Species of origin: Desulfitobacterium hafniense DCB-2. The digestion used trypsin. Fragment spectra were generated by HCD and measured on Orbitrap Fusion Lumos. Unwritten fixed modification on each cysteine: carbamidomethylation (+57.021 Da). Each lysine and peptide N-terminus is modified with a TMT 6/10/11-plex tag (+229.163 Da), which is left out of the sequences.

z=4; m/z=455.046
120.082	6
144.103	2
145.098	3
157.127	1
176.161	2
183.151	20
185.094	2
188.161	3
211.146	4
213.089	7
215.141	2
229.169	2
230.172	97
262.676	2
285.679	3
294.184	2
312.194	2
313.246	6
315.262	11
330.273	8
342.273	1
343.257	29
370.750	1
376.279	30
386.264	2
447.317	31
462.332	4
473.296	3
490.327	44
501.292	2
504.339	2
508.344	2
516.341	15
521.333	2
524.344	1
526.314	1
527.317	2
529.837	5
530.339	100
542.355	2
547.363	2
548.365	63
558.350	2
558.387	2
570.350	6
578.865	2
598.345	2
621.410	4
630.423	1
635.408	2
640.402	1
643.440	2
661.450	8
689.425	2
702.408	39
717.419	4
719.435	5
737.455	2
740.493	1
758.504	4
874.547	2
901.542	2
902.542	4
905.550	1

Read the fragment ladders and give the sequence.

At charge 4+, a precursor m/z of 455.046 gives a neutral mass of 1816.155 Da.

The y-ion series, read from the C-terminus, with a start of 19.018 (water plus a proton):
y1 376.279: +357.261 = K(+229.16)
y2 447.317: +71.038 = A
y3 548.365: +101.048 = T
y4 661.450: +113.085 = L/I
y5 758.504: +97.054 = P
The whole peptide (MH+) lies 1058.66 above the last y ion, matching an unresolved gap

b series (read from the N-terminus; start 1.007, a proton):
b1 343.257: +342.250 = L/I with the terminal +229.16
b2 490.327: +147.070 = F
b4 702.408: +212.081 = maybe D + P; order not shown

The complement of y 758.504 lies 357.26 from b 702.408: K(+229.16)

These steps get as far as LF<gap 212.081>KPLTAK, leaving the gaps open. I and L are not distinguished.

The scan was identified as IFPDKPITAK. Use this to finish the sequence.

PD accounts for the 212.081 gap (calc. 212.080).
Its calculated mass is 1816.143 Da, and the precursor gives 1816.155.

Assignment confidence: almost certain
Interpreted peaks: F immonium (120.08) | int PI-28 (183.15) | int PD-28 (185.09) | int PI (211.15) | int PD (213.09) | int IT (215.14) | intact tag (230.17) | int PIT-18 (294.18) | int PIT (312.19) | a1 (315.26) | b1 (343.26) | y5-18^2+ (370.75) | y1 (376.28) | y2 (447.32) | a2 (462.33) | int DK (473.30) | b2 (490.33) | b5-18^2+ (521.33) | b5^2+ (530.34) | y3 (548.37) | y6^2+ (558.39) | b6-17^2+ (570.35) | b6^2+ (578.87) | b7^2+ (635.41) | y4-18 (643.44) | y4 (661.45) | b4 (702.41) | int FPDK (717.42) | y5-18 (740.49) | y5 (758.50)